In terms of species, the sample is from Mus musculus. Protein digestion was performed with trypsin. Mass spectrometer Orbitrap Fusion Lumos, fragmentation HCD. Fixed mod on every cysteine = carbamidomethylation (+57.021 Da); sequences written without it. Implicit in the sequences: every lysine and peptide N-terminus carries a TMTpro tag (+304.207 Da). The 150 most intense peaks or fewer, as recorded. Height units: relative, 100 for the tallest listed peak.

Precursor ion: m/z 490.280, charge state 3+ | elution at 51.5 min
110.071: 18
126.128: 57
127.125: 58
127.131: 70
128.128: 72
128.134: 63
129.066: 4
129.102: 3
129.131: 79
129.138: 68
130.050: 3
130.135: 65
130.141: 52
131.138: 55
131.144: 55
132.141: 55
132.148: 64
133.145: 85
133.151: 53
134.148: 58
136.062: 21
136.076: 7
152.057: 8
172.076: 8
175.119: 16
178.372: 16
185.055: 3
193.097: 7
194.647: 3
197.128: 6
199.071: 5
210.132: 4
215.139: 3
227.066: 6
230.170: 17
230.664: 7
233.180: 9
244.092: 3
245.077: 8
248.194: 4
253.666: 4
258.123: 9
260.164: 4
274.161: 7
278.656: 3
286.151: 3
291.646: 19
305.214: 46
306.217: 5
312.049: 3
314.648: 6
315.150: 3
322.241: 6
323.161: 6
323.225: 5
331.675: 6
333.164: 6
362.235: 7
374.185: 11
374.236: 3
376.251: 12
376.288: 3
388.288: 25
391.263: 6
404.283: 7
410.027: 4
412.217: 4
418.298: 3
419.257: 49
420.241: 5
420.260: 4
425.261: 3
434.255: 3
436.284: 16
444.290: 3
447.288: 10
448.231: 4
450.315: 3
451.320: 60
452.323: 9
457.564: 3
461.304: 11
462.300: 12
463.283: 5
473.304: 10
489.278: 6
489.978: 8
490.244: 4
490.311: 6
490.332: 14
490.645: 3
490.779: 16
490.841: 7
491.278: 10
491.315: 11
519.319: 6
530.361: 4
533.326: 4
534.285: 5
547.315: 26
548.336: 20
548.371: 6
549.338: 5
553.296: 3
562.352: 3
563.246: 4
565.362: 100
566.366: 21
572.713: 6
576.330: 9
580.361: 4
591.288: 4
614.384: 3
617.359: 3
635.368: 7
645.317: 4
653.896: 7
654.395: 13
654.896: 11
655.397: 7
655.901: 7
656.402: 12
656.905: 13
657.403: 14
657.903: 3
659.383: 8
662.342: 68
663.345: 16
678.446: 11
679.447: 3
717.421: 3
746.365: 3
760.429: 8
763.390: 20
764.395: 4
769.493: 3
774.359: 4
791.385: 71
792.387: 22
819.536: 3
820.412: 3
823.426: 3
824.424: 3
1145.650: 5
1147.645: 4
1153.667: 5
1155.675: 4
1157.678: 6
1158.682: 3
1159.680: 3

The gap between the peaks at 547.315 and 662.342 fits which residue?
The two peaks differ by 115.027; this matches aspartate (D), residue mass 115.027.

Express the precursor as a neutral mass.
(m/z − 1.00728) × 3 = 1467.818 Da.

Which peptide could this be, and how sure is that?
NQDEINK, near certain, 99%

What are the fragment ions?
126.128 -> reporter ion, 127.125 -> reporter ion, 127.131 -> reporter ion, 128.128 -> reporter ion, 128.134 -> reporter ion, 129.131 -> reporter ion, 129.138 -> reporter ion, 130.135 -> reporter ion, 130.141 -> reporter ion, 131.138 -> reporter ion, 131.144 -> reporter ion, 132.141 -> reporter ion, 132.148 -> reporter ion, 133.145 -> reporter ion, 133.151 -> reporter ion, 134.148 -> reporter ion, 305.214 -> cleaved tag, 306.217 -> cleaved tag isotope, 391.263 -> a1, 419.257 -> b1, 420.260 -> b1 isotope, 451.320 -> y1, 452.323 -> y1 isotope, 519.319 -> a2, 547.315 -> b2, 548.336 -> y2-17, 549.338 -> y2-17 isotope, 565.362 -> y2, 566.366 -> y2 isotope, 645.317 -> b3-17, 662.342 -> b3, 663.345 -> b3 isotope, 678.446 -> y3, 679.447 -> y3 isotope, 763.390 -> a4, 764.395 -> a4 isotope, 774.359 -> b4-17, 791.385 -> b4, 792.387 -> b4 isotope

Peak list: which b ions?
b1, b2, b3 and b4.

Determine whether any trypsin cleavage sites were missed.
The peptide contains none.

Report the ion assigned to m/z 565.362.
The peak at m/z 565.362 comes from y2, that is, the last 2 residues (NK), charge 1+.